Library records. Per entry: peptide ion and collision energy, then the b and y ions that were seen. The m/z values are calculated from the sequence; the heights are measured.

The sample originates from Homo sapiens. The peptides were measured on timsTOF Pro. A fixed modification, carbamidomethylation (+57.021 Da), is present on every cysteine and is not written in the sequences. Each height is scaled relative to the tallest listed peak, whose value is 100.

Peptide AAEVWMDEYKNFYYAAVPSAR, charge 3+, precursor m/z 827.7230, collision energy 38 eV
[371.193,65] = b4
[430.241,43] = y4
[529.309,38] = y5
[557.272,50] = b5
[600.346,78] = y6
[671.383,92] = y7
[688.312,23] = b6
[693.862,100] = y12^2
[775.394,50] = y13^2
[803.339,12] = b7
[824.361,38] = b13^2
[834.447,83] = y8
[839.915,81] = y14^2
[897.428,45] = y15^2
[932.382,55] = b8
[962.949,59] = y16^2
[997.510,41] = y9
[1055.988,46] = y17^2
[1095.445,48] = b9
[1105.522,60] = y18^2
[1144.579,18] = y10
[1170.044,51] = y19^2
[1258.621,41] = y11
[1337.583,23] = b11

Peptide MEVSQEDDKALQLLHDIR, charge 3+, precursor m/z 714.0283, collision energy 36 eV
[288.203,74] = y2
[766.457,59] = y6
[890.963,100] = y15^2
[926.941,71] = b16^2
[940.497,17] = y16^2
[1078.637,45] = y9

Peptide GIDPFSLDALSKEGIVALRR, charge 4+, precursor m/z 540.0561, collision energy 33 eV
[331.220,52] = y2
[564.846,100] = y10^2
[614.410,30] = y5
[621.388,43] = y11^2
[656.907,84] = y12^2
[714.420,18] = y13^2
[770.962,67] = y14^2
[784.515,19] = y7
[814.478,74] = y15^2
[888.012,65] = y16^2
[1128.685,39] = y10

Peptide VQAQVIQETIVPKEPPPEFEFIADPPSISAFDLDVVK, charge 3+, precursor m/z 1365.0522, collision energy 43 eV
[573.361,42] = y5
[694.377,100] = y13^2
[993.525,28] = y9
[997.531,31] = b9
[1106.609,42] = y10
[1110.615,52] = b10
[1193.641,48] = y11
[1204.131,39] = b21^2
[1209.684,31] = b11
[1260.673,6] = b22^2
[1265.641,37] = y23^2
[1290.694,27] = y12
[1296.191,38] = b23^2
[1353.705,29] = b24^2
[1387.747,38] = y13
[1442.736,43] = y26^2

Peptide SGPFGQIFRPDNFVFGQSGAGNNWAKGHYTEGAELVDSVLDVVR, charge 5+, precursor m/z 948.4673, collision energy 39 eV
[373.256,71] = y3
[446.203,55] = b5
[488.283,61] = y4
[574.262,86] = b6
[601.367,67] = y5
[700.435,70] = y6
[787.467,36] = y7
[883.936,70] = b16^2
[902.494,55] = y8
[951.484,100] = y17^2
[1001.563,48] = y9
[1044.042,80] = y19^2
[1079.561,32] = y20^2
[1087.568,38] = b10
[1350.672,52] = y25^2

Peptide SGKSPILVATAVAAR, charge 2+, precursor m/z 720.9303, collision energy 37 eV
[273.156,59] = b3
[317.193,100] = y3
[360.188,38] = b4
[570.325,98] = b6
[659.383,34] = y7
[683.409,64] = b7
[758.452,26] = y8
[782.477,8] = b8
[853.514,54] = b9
[871.536,82] = y9
[984.620,53] = y10
[1081.673,36] = y11
[1168.705,45] = y12

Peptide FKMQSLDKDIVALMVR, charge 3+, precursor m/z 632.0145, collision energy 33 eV
[405.228,77] = y3
[518.312,61] = y4
[535.270,33] = b4
[547.271,57] = b9^2
[589.349,58] = y5
[688.417,41] = y6
[809.936,100] = y14^2
[873.984,64] = y15^2
[916.528,57] = y8
[1093.535,14] = b9

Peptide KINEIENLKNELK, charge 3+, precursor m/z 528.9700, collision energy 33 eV
[485.272,63] = b4
[503.282,47] = y4
[598.356,100] = b5
[615.340,10] = y10^2
[631.377,67] = y5
[663.357,80] = b11^2
[727.398,67] = b6
[744.461,71] = y6
[841.441,49] = b7
[858.504,22] = y7
[954.525,19] = b8
[987.547,41] = y8
[1100.631,95] = y9

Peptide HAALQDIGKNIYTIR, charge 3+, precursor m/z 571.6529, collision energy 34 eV
[539.324,85] = y9^2
[552.314,41] = y4
[636.310,50] = b6
[660.867,94] = y11^2
[665.398,45] = y5
[717.409,70] = y12^2
[749.394,48] = b7
[752.928,100] = y13^2
[779.441,60] = y6
[907.536,50] = y7
[964.557,62] = y8

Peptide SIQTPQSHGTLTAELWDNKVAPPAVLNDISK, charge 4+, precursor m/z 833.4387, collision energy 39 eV
[430.230,31] = b4
[527.282,41] = b5
[527.301,78] = y10^2
[576.299,36] = y5
[676.401,33] = y13^2
[689.383,44] = y6
[726.360,63] = b14^2
[742.373,80] = b7
[782.902,56] = b15^2
[788.451,42] = y7
[790.936,69] = y15^2
[859.488,24] = y8
[883.975,55] = y16^2
[933.455,24] = b17^2
[940.517,66] = y17^2
[956.541,73] = y9
[1005.039,100] = y18^2
[1040.557,34] = y19^2
[1053.594,24] = y10
[1091.081,30] = y20^2
[1124.631,35] = y11
[1139.577,74] = b21^2
[1223.699,46] = y12
[1251.633,24] = b12